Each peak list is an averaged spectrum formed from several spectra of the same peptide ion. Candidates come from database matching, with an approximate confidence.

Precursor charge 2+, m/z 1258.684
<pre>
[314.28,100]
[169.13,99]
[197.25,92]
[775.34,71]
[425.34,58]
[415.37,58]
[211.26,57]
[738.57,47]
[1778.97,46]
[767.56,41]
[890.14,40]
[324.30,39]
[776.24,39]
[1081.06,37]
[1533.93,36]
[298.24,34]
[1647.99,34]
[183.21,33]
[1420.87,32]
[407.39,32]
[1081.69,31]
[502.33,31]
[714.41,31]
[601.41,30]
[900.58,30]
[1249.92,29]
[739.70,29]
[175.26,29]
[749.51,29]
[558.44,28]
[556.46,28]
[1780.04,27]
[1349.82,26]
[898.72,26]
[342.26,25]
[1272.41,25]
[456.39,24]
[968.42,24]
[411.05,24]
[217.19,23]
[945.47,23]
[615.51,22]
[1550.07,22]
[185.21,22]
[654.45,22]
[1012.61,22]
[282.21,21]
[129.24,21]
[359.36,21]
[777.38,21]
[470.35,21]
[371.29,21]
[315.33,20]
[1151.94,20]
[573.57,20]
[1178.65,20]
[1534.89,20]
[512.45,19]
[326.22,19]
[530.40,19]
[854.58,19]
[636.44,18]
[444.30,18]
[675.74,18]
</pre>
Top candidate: AMADLVLANLEAHALNMPLLTPVV
Match confidence: 99%
Alternatives: -
Modified residues: none
Cleavages seen: 12 of 23
Ions assigned: 217.19 y_2, 314.28 y_3, 415.37 y_4, 738.57 y_7, 502.33 b_5, 601.41 b_6, 714.41 b_7, 1012.61 b_10, 1349.82 b_13, 1420.87 b_14, 1533.93 b_15, 1647.99 b_16, 1778.97 b_17, 890.14 b_17++, 185.21 b_2-H2O, 371.29 b_4-H2O, 175.26 a_2, 767.56 b_8-H2O or b_15++, 1249.92 precursor-H2O++, 739.70 y_7 iso1, 1534.89 b_15 iso1, 1780.04 b_17 iso1

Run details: Sample organism: Zea mays. Peptides were fragmented with HCD. The fragment scans are low resolution (about ±0.5 m/z).